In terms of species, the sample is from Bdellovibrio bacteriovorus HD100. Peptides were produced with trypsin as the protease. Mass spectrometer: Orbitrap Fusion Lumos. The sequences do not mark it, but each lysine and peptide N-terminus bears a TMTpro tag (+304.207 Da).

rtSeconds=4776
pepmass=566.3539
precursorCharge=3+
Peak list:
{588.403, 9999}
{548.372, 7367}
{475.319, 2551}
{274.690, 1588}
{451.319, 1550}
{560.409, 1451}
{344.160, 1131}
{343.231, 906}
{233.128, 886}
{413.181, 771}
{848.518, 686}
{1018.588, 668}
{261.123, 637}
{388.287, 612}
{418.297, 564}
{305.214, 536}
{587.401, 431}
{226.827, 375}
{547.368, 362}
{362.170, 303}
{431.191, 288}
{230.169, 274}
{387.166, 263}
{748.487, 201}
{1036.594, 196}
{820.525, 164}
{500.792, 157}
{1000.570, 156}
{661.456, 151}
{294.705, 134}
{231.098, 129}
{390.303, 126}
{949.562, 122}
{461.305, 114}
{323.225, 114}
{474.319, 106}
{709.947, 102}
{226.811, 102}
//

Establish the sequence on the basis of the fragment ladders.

The precursor m/z of 566.3539 at charge 3+ translates to a neutral mass of 1696.040 Da.

y ladder (C-terminus first), start = water + proton (19.018):
y1 451.319: +432.301 = K(+304.21)
y2 548.372: +97.053 = P
y3 661.456: +113.084 = L/I
y4 748.487: +87.031 = S
Last y -> MH+ (whole peptide): 948.56 = a gap of unknown composition

From a start of one proton (1.007), the b ions read from the N-terminal end:
b1 418.297: +417.290 = L/I with the terminal +304.21
b2 475.319: +57.022 = G
b3 588.403: +113.084 = L/I
b5 848.518: +260.115 = perhaps L/I + M(+15.99), or P + Y (order unknown)
b6 949.562: +101.044 = T
b7 1036.594: +87.032 = S
The whole peptide (MH+ - H2O) lies 642.44 above the last b ion, matching a gap of unknown composition

These steps get as far as LGL[260.115 Da]TSLPK, leaving the gaps open. L = Leu or Ile.

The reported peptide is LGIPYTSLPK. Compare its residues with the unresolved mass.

The gap of 260.115 is PY, calculated 260.116.
Whole peptide: calculated 1696.042 Da, measured 1696.040.

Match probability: 0.99
Identified fragments: 233.13 is internal-PY-CO; 261.12 is internal-PY; 274.69 is y2++; 305.21 is cleaved tag; 344.16 is internal-PYT-H2O; 362.17 is internal-PYT; 390.30 is a1+; 418.30 is b1+; 451.32 is y1+; 475.32 is b2+; 548.37 is y2+; 560.41 is a3+; 588.40 is b3+; 661.46 is y3+; 748.49 is y4+; 820.53 is a5+; 848.52 is b5+; 949.56 is b6+; 1018.59 is b7-H2O+; 1036.59 is b7+